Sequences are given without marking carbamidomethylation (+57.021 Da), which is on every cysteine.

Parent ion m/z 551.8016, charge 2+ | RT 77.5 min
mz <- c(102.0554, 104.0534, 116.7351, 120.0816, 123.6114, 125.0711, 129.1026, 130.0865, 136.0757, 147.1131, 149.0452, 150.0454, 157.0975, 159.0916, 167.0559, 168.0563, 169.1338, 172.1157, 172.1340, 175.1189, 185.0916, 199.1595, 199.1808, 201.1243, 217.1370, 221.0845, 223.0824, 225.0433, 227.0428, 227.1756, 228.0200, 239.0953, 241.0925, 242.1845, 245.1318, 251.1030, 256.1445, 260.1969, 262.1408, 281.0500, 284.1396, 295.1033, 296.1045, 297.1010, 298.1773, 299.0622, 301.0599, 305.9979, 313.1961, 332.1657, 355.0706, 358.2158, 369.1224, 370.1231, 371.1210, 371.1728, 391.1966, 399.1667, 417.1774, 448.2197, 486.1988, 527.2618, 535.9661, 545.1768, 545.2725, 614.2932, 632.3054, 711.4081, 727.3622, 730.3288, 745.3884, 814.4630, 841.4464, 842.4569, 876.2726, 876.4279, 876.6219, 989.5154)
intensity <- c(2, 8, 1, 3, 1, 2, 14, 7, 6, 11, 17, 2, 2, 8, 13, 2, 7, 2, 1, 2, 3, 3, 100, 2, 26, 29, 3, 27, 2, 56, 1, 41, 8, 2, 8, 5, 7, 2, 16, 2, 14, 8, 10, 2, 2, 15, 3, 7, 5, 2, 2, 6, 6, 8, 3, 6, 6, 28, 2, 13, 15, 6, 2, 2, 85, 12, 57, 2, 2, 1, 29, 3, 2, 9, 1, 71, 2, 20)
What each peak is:
147.1131  y(1) +K
262.1408  y(2) +D
448.2197  y(3) +W
545.2725  y(4) +P
632.3054  y(5) +S
745.3884  y(6) +I
876.4279  y(7) +M
989.5154  y(8) +L
227.1756  b(2) +IL
358.2158  b(3) +M
129.1026  y(1)-H2O
130.0865  y(1)-NH3
527.2618  y(4)-H2O
614.2932  y(5)-H2O
199.1808  a(2)
157.0975  int SP-CO
185.0916  int SP
201.1243  int IS
217.1370  int LM-CO
245.1318  int LM
256.1445  int PW-CO
284.1396  int PW
298.1773  int ISP
332.1657  int MIS
371.1728  int SPW
399.1667  int PWD
486.1988  int SPWD
104.0534  imm M
159.0916  imm W
Candidates, best first:
- ILMISPWDK, high
Monoisotopic mass: 1101.5893 Da
Error: -0.5 ppm
Protein match: Ribosome-recycling factor (frr, Q185S5)
Position in protein: 64-72
Observed mass: 1101.589 Da
Order taken from the database: none

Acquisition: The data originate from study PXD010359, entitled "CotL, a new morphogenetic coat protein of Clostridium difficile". Sample organism: Clostridioides difficile 630. Conditions of this sample: strain: 630; material: spores; extract: total spore proteins, urea 8 M. The peptides come from proteins digested with trypsin. Instrument: Q Exactive HF, HCD.